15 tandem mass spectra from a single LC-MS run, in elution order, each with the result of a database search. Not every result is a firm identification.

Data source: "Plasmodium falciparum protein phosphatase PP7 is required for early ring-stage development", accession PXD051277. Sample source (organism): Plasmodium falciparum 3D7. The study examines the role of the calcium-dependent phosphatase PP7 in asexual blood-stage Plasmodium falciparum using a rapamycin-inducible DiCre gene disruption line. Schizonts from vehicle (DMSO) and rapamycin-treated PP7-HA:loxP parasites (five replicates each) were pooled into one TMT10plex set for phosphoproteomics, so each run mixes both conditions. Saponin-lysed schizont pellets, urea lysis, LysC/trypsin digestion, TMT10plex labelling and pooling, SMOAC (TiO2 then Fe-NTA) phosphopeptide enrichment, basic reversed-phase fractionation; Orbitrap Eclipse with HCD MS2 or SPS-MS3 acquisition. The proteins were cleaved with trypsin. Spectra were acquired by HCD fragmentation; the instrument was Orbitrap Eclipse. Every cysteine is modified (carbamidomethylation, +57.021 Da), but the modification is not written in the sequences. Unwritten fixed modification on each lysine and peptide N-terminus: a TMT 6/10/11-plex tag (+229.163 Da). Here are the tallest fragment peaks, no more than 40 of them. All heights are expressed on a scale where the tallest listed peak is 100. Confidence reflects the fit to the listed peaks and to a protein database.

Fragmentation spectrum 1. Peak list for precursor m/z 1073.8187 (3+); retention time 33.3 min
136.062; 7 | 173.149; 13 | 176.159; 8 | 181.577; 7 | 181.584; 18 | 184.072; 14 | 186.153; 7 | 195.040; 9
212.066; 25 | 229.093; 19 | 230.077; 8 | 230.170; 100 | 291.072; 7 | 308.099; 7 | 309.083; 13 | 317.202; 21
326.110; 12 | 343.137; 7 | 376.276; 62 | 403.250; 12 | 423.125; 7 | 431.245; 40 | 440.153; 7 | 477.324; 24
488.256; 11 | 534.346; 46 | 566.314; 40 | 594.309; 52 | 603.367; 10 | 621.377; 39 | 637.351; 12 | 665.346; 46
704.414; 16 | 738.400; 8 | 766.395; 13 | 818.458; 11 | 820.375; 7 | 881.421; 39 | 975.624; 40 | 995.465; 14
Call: SNYATDNSNNN[Deamidated]NNNLNNNNNM[Oxidation]SGTK via the M+1 peak - long shot or SNYATDNSNN[Deamidated]NNNNLNNNNNM[Oxidation]SGTK via the M+1 peak - long shot or SNYATDNSNNNN[Deamidated]NNLNNNNNM[Oxidation]SGTK via the M+1 peak - long shot or SNYATDNSNNNNNN[Deamidated]LNNNNNM[Oxidation]SGTK via the M+1 peak - long shot
Fragment annotation, assuming the first: 229.093 -> internal-NN, 230.077 -> internal-DN, 230.170 -> intact tag, 317.202 -> b1, 343.137 -> internal-NNN, 376.276 -> y1, 403.250 -> a2, 431.245 -> b2, 477.324 -> y2, 534.346 -> y3, 566.314 -> a3, 594.309 -> b3, 603.367 -> y4-H2O, 621.377 -> y4, 637.351 -> a4, 665.346 -> b4, 704.414 -> y5-CH4SO, 738.400 -> a5, 766.395 -> b5, 818.458 -> y6-CH4SO, 881.421 -> b6, 995.465 -> b7

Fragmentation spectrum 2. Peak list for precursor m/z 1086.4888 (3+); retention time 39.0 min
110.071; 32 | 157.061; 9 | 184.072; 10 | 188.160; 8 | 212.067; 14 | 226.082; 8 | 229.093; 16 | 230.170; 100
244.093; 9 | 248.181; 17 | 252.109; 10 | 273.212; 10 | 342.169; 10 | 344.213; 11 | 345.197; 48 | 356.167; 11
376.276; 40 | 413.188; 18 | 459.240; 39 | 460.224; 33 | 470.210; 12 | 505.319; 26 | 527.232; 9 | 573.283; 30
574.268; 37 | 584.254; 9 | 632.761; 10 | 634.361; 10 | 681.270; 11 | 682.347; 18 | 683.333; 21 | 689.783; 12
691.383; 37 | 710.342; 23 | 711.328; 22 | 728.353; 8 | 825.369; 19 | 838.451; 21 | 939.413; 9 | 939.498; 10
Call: NDN[Deamidated]HNNNNNNISSSSSSSSNTFGEEK - toss-up or N[Deamidated]DNHNNNNNNISSSSSSSSNTFGEEK - toss-up or NDNHN[Deamidated]NNNNNISSSSSSSSNTFGEEK - long shot
Fragment annotation, assuming the first: 110.071 -> imm. H, 229.093 -> internal-NN, 230.170 -> intact tag, 252.109 -> internal-HN, 344.213 -> b1, 356.167 -> b4++, 376.276 -> y1, 413.188 -> b5++, 459.240 -> b2, 470.210 -> b6++, 505.319 -> y2, 527.232 -> b7++, 574.268 -> b3, 584.254 -> b8++, 632.761 -> b9-NH3++, 634.361 -> y3, 683.333 -> a4, 689.783 -> b10-NH3++, 691.383 -> y4, 711.328 -> b4, 825.369 -> b5, 838.451 -> y5, 939.413 -> b6, 939.498 -> y6

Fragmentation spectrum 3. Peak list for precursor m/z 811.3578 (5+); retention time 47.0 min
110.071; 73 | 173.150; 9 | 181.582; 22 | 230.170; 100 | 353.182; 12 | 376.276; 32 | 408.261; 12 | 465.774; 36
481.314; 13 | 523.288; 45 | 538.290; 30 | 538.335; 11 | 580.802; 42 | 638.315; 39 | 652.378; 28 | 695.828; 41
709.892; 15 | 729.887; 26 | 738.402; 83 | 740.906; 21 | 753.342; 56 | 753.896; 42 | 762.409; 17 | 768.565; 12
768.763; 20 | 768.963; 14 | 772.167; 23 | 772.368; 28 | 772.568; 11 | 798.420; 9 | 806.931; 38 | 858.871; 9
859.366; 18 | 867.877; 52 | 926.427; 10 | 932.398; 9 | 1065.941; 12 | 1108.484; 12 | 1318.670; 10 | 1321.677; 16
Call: KNNDDDDDDNDES[Phospho]ES[Phospho]IHGDNNNNNKK via the M+1 peak - near certain
Modified residues: phosphorylation on S13 and phosphorylation on S15
Monoisotopic mass: 4050.7525 Da
Fragment annotation: 110.071 -> imm. H, 230.170 -> intact tag, 376.276 -> y1, 408.261 -> b3++, 465.774 -> b4++, 481.314 -> y4++, 523.288 -> b5++, 538.290 -> y10+++, 538.335 -> y5++, 580.802 -> b6++, 638.315 -> b7++, 652.378 -> y7++, 695.828 -> b8++, 709.892 -> y8++, 729.887 -> y9-NH3++, 738.402 -> y9++, 753.342 -> b9++, 798.420 -> y10-NH3++, 806.931 -> y10++, 858.871 -> b11-H2O++, 859.366 -> b11-NH3++, 867.877 -> b11++, 932.398 -> b12++

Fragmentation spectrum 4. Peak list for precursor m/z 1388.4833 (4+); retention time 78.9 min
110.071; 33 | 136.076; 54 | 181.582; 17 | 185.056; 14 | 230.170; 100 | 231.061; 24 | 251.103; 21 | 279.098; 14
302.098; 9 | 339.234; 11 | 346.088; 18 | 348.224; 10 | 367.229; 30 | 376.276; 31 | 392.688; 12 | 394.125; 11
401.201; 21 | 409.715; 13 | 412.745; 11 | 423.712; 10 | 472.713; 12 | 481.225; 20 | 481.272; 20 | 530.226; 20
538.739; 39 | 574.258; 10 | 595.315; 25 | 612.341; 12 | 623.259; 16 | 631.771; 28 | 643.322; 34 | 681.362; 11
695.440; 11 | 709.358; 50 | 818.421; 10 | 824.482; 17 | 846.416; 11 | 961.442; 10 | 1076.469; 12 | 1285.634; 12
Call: HNNNHDDADYDDDEDDDDDDDDAYYDY[Phospho]DDCSDYS[Phospho]NDEYRK via the M+1 peak - long shot or HNNNHDDADYDDDEDDDDDDDDAYY[Phospho]DYDDCSDYS[Phospho]NDEYRK via the M+1 peak - long shot or HNNNHDDADYDDDEDDDDDDDDAY[Phospho]YDYDDCSDYS[Phospho]NDEYRK via the M+1 peak - long shot or HNNNHDDADYDDDEDDDDDDDDAYYDYDDCS[Phospho]DYS[Phospho]NDEYRK via the M+1 peak - long shot
Fragment annotation, assuming the first: 110.071 -> imm. H, 136.076 -> imm. Y, 230.170 -> intact tag, 231.061 -> internal-DD, 251.103 -> internal-DY-CO, 279.098 -> internal-DY, 302.098 -> internal-DDA, 339.234 -> a1, 346.088 -> internal-DDD, 348.224 -> y3++, 367.229 -> b1, 376.276 -> y1, 394.125 -> internal-DYD, 412.745 -> y4++, 423.712 -> b5++, 472.713 -> b6-NH3++, 481.225 -> b6++, 481.272 -> b2, 530.226 -> b7-NH3++, 538.739 -> b7++, 574.258 -> b8++, 595.315 -> b3, 623.259 -> b9-NH3++, 631.771 -> b9++, 643.322 -> y8-H3PO4++, 681.362 -> a4, 695.440 -> y3, 709.358 -> b4, 818.421 -> a5, 824.482 -> y4, 846.416 -> b5, 961.442 -> b6, 1076.469 -> b7, 1285.634 -> y8-H3PO4

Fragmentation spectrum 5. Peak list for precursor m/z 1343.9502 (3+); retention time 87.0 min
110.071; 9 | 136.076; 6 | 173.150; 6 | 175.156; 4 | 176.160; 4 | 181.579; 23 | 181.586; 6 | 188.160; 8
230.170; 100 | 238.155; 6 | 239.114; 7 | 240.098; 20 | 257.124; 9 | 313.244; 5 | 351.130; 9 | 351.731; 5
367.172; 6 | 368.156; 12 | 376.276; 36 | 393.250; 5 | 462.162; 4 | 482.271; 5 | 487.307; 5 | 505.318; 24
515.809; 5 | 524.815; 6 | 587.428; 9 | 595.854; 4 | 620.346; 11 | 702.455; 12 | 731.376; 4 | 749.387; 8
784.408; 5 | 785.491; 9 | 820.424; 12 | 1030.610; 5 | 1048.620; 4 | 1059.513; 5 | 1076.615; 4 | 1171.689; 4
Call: KDTCIISS[Phospho]ACT[Phospho]SLEQQQQQ[Deamidated]QQQAEDEK - long shot or KDTCIISS[Phospho]ACT[Phospho]SLEQQQ[Deamidated]QQQQQAEDEK - long shot or KDTCIISS[Phospho]ACT[Phospho]SLEQ[Deamidated]QQQQQQQAEDEK - long shot or KDTCIISS[Phospho]ACT[Phospho]SLEQQ[Deamidated]QQQQQQAEDEK - long shot
Fragment annotation, assuming the first: 230.170 -> intact tag, 351.731 -> b2++, 376.276 -> y1, 393.250 -> b3-H2O++, 482.271 -> b4++, 487.307 -> y2-H2O, 505.318 -> y2, 587.428 -> b1, 620.346 -> y3, 702.455 -> b2, 731.376 -> y4-H2O, 749.387 -> y4, 785.491 -> b3-H2O, 820.424 -> y5, 1048.620 -> a5, 1059.513 -> y7-NH3, 1076.615 -> b5, 1171.689 -> b6-H2O

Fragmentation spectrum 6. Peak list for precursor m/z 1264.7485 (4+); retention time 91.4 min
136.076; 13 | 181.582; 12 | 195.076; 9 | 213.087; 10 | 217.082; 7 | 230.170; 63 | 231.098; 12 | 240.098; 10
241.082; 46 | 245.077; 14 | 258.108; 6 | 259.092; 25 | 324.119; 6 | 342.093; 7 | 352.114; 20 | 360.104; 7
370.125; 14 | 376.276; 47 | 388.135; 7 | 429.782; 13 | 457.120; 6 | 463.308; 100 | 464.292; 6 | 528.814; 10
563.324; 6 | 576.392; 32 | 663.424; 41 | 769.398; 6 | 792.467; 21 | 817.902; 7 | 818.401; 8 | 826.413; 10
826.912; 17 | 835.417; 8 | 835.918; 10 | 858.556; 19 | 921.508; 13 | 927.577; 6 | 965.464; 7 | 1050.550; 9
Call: KRDS[Phospho]ES[Phospho]S[Phospho]NNNDYNEEYDEDDDEQEEEEEEESLSK - long shot or KRDS[Phospho]ESS[Phospho]NNNDY[Phospho]NEEYDEDDDEQEEEEEEESLSK - long shot or KRDS[Phospho]ES[Phospho]SNNNDY[Phospho]NEEYDEDDDEQEEEEEEESLSK - long shot or KRDS[Phospho]ESS[Phospho]NNNDYNEEY[Phospho]DEDDDEQEEEEEEESLSK - long shot
Fragment annotation, assuming the first: 136.076 -> imm. Y, 217.082 -> internal-ES, 230.170 -> intact tag, 231.098 -> internal-EE-CO, 240.098 -> internal-EQ-H2O, 241.082 -> internal-EE-H2O, 245.077 -> internal-DE, 258.108 -> internal-EQ, 259.092 -> internal-EE, 342.093 -> internal-DED-H2O, 360.104 -> internal-DED, 370.125 -> internal-EEE-H2O, 376.276 -> y1, 388.135 -> internal-EEE, 429.782 -> b3++, 463.308 -> y2, 464.292 -> b4-H3PO4++, 528.814 -> b5-H3PO4++, 576.392 -> y3, 663.424 -> y4, 792.467 -> y5, 858.556 -> b3, 921.508 -> y6, 927.577 -> b4-H3PO4, 1050.550 -> y7

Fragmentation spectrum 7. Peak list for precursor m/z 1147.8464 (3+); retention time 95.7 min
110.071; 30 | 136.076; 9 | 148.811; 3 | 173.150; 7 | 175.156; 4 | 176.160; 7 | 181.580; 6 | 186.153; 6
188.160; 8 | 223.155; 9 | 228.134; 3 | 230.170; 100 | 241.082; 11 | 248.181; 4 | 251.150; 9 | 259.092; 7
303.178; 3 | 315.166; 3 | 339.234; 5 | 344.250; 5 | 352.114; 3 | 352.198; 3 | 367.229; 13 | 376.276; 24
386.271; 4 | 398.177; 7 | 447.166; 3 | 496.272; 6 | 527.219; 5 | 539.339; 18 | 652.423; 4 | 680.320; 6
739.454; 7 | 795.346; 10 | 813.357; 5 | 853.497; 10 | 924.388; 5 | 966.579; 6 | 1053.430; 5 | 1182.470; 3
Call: HES[Phospho]DDEEEEEEDNIDTLHLNSIYK - near certain
Modified residues: phosphorylation on S3
Monoisotopic mass: 3440.5186 Da
Fragment annotation: 110.071 -> imm. H, 136.076 -> imm. Y, 223.155 -> internal-LH-CO, 228.134 -> internal-NI, 230.170 -> intact tag, 241.082 -> internal-EE-H2O, 251.150 -> internal-LH, 259.092 -> internal-EE, 315.166 -> internal-LNS, 339.234 -> a1, 352.198 -> internal-TLH, 367.229 -> b1, 376.276 -> y1, 398.177 -> b5-H3PO4++, 447.166 -> b5++, 496.272 -> b2, 527.219 -> b7-H3PO4++, 539.339 -> y2, 652.423 -> y3, 680.320 -> b4-H3PO4, 739.454 -> y4, 795.346 -> b5-H3PO4, 853.497 -> y5, 924.388 -> b6-H3PO4, 966.579 -> y6, 1053.430 -> b7-H3PO4, 1182.470 -> b8-H3PO4

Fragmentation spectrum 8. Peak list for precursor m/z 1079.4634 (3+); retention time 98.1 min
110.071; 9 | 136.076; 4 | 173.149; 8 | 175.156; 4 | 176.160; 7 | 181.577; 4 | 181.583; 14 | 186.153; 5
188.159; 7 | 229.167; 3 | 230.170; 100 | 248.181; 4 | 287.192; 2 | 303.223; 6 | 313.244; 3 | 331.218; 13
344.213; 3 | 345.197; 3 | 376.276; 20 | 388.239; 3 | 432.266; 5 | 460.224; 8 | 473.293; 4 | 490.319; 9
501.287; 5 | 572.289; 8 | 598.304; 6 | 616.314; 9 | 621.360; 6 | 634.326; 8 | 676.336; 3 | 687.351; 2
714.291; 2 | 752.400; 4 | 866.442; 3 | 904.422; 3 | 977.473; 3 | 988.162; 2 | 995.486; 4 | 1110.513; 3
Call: TTS[Phospho]DVT[Phospho]TTNS[Phospho]YEKDENMMNK - long shot or TTS[Phospho]DVTT[Phospho]TNS[Phospho]YEKDENMMNK - long shot or TTS[Phospho]DVT[Phospho]TT[Phospho]NSYEKDENMMNK - long shot or TTS[Phospho]DVT[Phospho]T[Phospho]TNSYEKDENMMNK - long shot
Fragment annotation, assuming the first: 136.076 -> imm. Y, 230.170 -> intact tag, 303.223 -> a1, 331.218 -> b1, 376.276 -> y1, 432.266 -> b2, 473.293 -> y2-NH3, 490.319 -> y2, 501.287 -> b3-H3PO4, 616.314 -> b4-H3PO4, 621.360 -> y3, 714.291 -> b4, 752.400 -> y4, 866.442 -> y5, 977.473 -> y6-H2O, 995.486 -> y6, 1110.513 -> y7

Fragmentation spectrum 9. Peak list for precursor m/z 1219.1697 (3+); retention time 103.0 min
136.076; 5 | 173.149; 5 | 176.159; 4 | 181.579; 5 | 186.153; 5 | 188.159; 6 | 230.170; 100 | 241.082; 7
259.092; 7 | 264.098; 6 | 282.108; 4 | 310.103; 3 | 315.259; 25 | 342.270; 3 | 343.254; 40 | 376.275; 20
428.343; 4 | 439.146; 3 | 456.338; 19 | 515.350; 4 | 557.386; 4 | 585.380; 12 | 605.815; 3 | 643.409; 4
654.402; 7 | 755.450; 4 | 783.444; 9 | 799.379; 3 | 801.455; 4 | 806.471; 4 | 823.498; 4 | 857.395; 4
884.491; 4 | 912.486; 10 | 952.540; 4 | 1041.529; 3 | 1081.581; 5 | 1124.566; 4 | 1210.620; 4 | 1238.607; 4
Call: IIES[Phospho]EEET[Phospho]NINS[Phospho]DDEEEEEEYQRK - very likely
Modified residues: phosphorylation on S4, phosphorylation on T8 and phosphorylation on S12
Monoisotopic mass: 3654.4830 Da
Fragment annotation: 136.076 -> imm. Y, 230.170 -> intact tag, 241.082 -> internal-EE-H2O, 259.092 -> internal-EE, 315.259 -> a1, 343.254 -> b1, 376.275 -> y1, 428.343 -> a2, 456.338 -> b2, 515.350 -> y2-NH3, 557.386 -> a3, 585.380 -> b3, 605.815 -> y7++, 643.409 -> y3-NH3, 654.402 -> b4-H3PO4, 783.444 -> b5-H3PO4, 799.379 -> y10++, 806.471 -> y4-NH3, 823.498 -> y4, 912.486 -> b6-H3PO4, 952.540 -> y5, 1041.529 -> b7-H3PO4, 1081.581 -> y6, 1210.620 -> y7

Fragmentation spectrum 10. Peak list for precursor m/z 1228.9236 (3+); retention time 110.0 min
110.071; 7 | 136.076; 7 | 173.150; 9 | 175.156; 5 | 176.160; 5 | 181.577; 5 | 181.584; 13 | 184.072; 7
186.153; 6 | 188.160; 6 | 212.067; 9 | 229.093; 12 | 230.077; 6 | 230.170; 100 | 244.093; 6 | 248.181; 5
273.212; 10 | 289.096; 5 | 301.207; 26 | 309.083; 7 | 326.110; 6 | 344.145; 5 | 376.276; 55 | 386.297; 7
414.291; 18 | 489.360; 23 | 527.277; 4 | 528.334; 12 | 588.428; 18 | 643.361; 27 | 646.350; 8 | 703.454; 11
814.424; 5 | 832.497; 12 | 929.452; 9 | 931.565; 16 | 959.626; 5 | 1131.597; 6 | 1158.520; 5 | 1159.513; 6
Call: AINDGNDNDNNNNNNINNNNNNIVEDVLK via the M+1 peak - long shot or AINDGNDNDNNN[Deamidated]NNNINNNNNNIVEDVLK - long shot or AINDGNDNDNN[Deamidated]NNNNINNNNNNIVEDVLK - long shot or AINDGNDNDNNNN[Deamidated]NNINNNNNNIVEDVLK - long shot
Fragment annotation, assuming the first: 229.093 -> internal-NN, 230.077 -> internal-ND, 230.170 -> intact tag, 273.212 -> a1, 301.207 -> b1, 344.145 -> internal-VED, 376.276 -> y1, 386.297 -> a2, 414.291 -> b2, 489.360 -> y2, 528.334 -> b3, 588.428 -> y3, 643.361 -> b4, 703.454 -> y4, 814.424 -> b6, 832.497 -> y5, 929.452 -> b7, 931.565 -> y6, 1158.520 -> b9

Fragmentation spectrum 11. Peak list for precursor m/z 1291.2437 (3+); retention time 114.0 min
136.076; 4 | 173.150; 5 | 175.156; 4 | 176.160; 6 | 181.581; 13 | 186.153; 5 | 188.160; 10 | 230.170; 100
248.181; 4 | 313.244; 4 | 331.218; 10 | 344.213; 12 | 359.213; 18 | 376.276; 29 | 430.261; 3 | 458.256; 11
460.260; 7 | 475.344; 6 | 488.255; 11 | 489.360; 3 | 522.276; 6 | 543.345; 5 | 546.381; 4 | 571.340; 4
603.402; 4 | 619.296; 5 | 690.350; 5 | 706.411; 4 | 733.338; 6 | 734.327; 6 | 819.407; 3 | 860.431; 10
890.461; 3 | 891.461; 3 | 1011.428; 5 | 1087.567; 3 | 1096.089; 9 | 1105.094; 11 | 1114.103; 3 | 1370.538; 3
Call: NNISSDINTKNEDS[Phospho]IS[Phospho]INS[Phospho]S[Phospho]NNEQVK - long shot or NNISSDINT[Phospho]KNEDS[Phospho]ISINS[Phospho]S[Phospho]NNEQVK - long shot or NNISSDINT[Phospho]KNEDSIS[Phospho]INS[Phospho]S[Phospho]NNEQVK - long shot or NNISSDINT[Phospho]KNEDS[Phospho]IS[Phospho]INS[Phospho]SNNEQVK - long shot
Fragment annotation, assuming the first: 230.170 -> intact tag, 344.213 -> b1, 376.276 -> y1, 430.261 -> a2, 458.256 -> b2, 475.344 -> y2, 543.345 -> a3, 571.340 -> b3, 603.402 -> y3, 860.431 -> b6, 1087.567 -> b8
Probable co-eluting peptide: EEMNYDENDNRY[Phospho]ILLESQDIENECGLK/3 at m/z 1291.25, with 488.255 -> b2, 489.360 -> y2, 546.381 -> y3, 619.296 -> b3, 706.411 -> y4, 733.338 -> b4, 1011.428 -> b6

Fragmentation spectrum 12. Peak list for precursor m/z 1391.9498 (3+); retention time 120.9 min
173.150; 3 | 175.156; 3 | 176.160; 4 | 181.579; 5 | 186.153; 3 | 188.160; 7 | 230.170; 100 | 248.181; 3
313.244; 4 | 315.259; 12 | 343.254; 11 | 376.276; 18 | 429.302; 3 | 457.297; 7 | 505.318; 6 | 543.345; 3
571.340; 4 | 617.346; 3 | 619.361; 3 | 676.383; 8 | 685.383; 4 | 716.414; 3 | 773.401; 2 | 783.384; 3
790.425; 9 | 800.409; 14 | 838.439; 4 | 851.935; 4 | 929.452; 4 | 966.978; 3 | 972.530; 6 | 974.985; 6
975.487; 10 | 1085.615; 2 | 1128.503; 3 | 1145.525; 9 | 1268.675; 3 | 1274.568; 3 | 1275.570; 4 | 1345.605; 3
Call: INNNDETDEAKYT[Phospho]PQGS[Phospho]TIS[Phospho]NIS[Phospho]INGNEK - long shot or INNNDETDEAKYT[Phospho]PQGST[Phospho]IS[Phospho]NIS[Phospho]INGNEK - long shot or INNNDETDEAKYT[Phospho]PQGS[Phospho]T[Phospho]ISNIS[Phospho]INGNEK - long shot
Fragment annotation, assuming the first: 230.170 -> intact tag, 315.259 -> a1, 343.254 -> b1, 376.276 -> y1, 429.302 -> a2, 457.297 -> b2, 505.318 -> y2, 543.345 -> a3, 571.340 -> b3, 619.361 -> y3, 676.383 -> y4, 685.383 -> b4, 773.401 -> y5-NH3, 783.384 -> b5-NH3, 790.425 -> y5, 800.409 -> b5, 851.935 -> b11++, 929.452 -> b6, 972.530 -> y7-H3PO4, 974.985 -> b13-H3PO4++, 975.487 -> b13-H3PO4++ iso1, 1085.615 -> y8-H3PO4, 1128.503 -> b8-NH3, 1145.525 -> b8, 1274.568 -> b9, 1275.570 -> b9 iso1, 1345.605 -> b10

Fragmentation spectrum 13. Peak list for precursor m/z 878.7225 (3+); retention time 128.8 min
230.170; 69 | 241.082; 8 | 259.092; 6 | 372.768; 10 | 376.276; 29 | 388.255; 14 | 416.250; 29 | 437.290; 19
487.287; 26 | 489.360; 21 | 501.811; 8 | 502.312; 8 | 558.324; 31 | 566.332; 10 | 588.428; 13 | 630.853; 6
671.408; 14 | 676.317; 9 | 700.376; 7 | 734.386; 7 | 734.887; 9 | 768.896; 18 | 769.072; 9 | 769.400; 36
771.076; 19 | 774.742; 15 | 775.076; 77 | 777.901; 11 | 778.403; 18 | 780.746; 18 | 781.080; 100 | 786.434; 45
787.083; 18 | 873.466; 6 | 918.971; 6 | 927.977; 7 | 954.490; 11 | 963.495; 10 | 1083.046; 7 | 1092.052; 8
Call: WAAIDSS[Phospho]S[Phospho]S[Phospho]EEEERVIK - very likely
Modified residues: phosphorylation on S7, phosphorylation on S8 and phosphorylation on S9
Monoisotopic mass: 2633.1470 Da
Fragment annotation: 230.170 -> intact tag, 372.768 -> y4++, 376.276 -> y1, 388.255 -> a1, 416.250 -> b1, 437.290 -> y5++, 487.287 -> b2, 489.360 -> y2, 501.811 -> y6++, 502.312 -> y6++ iso1, 558.324 -> b3, 566.332 -> y7++, 588.428 -> y3, 630.853 -> y8++, 671.408 -> b4, 786.434 -> b5, 873.466 -> b6

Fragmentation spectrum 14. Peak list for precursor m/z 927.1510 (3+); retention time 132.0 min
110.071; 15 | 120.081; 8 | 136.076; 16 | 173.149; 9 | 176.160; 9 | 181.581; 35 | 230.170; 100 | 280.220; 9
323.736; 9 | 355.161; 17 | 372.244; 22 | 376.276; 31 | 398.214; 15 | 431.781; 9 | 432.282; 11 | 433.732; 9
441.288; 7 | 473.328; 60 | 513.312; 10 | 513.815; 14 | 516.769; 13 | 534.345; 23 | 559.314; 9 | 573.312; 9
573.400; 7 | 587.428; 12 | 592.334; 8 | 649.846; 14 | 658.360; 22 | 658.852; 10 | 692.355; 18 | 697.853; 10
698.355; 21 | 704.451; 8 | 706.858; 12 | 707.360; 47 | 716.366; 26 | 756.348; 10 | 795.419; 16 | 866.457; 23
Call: VAEEHAPS[Phospho]IVFIDEIDAVGTK via the M+1 peak - very likely
Modified residues: phosphorylation on S8
Monoisotopic mass: 2777.4294 Da
Fragment annotation: 110.071 -> imm. H, 120.081 -> imm. F, 230.170 -> intact tag, 376.276 -> y1, 398.214 -> b5++, 433.732 -> b6++, 516.769 -> b8-H3PO4++, 534.345 -> y3, 573.312 -> b9-H3PO4++, 658.360 -> b4, 704.451 -> y5, 795.419 -> b5, 866.457 -> b6

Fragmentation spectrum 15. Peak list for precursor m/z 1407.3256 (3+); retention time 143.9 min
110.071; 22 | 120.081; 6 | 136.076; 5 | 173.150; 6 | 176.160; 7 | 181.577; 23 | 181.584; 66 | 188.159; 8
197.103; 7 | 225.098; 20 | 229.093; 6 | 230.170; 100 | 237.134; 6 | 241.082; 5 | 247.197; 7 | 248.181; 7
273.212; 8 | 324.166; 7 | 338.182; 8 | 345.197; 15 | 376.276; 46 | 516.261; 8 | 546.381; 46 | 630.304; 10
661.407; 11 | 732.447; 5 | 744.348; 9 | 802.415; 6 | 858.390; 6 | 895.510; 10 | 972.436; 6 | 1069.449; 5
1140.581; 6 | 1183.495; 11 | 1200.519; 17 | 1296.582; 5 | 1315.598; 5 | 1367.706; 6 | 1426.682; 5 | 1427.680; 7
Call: DGNNNNNNNILLS[Phospho]QNS[Phospho]STILSHVVQ[Deamidated]EDYADGIK - toss-up or DGNNNNNNNILLS[Phospho]QNSSTILS[Phospho]HVVQEDYADGIK via the M+1 peak - long shot or DGNNNNNNNILLSQNS[Phospho]STILS[Phospho]HVVQEDYADGIK via the M+1 peak - long shot or DGNNNNNNNILLSQNSS[Phospho]TILS[Phospho]HVVQEDYADGIK via the M+1 peak - long shot
Fragment annotation, assuming the first: 110.071 -> imm. H, 136.076 -> imm. Y, 197.103 -> internal-SH-CO, 225.098 -> internal-SH, 229.093 -> internal-NN, 230.170 -> intact tag, 237.134 -> internal-HV, 324.166 -> internal-SHV, 338.182 -> internal-LSH, 345.197 -> b1, 376.276 -> y1, 516.261 -> b3, 546.381 -> y3, 630.304 -> b4, 661.407 -> y4, 732.447 -> y5, 744.348 -> b5, 802.415 -> y12++, 858.390 -> b6, 895.510 -> y6, 972.436 -> b7, 1069.449 -> b8-NH3, 1183.495 -> b9-NH3, 1200.519 -> b9, 1296.582 -> b10-NH3, 1426.682 -> b11, 1427.680 -> b24-H3PO4++